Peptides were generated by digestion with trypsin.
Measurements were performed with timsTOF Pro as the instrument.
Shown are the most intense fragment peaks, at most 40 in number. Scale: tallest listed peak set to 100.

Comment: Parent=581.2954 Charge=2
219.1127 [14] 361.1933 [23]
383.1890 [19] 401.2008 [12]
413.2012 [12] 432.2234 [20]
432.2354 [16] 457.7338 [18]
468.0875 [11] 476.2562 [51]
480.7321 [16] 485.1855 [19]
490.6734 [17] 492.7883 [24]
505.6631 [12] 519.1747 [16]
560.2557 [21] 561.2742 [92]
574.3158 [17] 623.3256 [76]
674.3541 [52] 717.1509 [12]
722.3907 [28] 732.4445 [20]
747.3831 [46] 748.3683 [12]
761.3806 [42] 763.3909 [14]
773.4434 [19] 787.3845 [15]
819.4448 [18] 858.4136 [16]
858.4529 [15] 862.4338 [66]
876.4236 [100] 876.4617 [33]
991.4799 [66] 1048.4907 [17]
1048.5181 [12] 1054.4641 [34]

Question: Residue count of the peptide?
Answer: It has 10 residues.

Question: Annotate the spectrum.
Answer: 361.1933: y_2 +WR; 432.2354: y_3 +A; 561.2742: y_4 +E; 674.3541: y_5 +L; 761.3806: y_6 +S; 862.4338: y_7 +T; 991.4799: y_8 +E; 1048.5181: y_9 +G; 401.2008: b_4; 383.1890: b_4-H2O

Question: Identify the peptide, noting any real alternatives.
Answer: LGETSLEAWR (99%)

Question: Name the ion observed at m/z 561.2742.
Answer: At m/z 561.2742: y_4, corresponding to the last 4 residues (EAWR), charge 1+.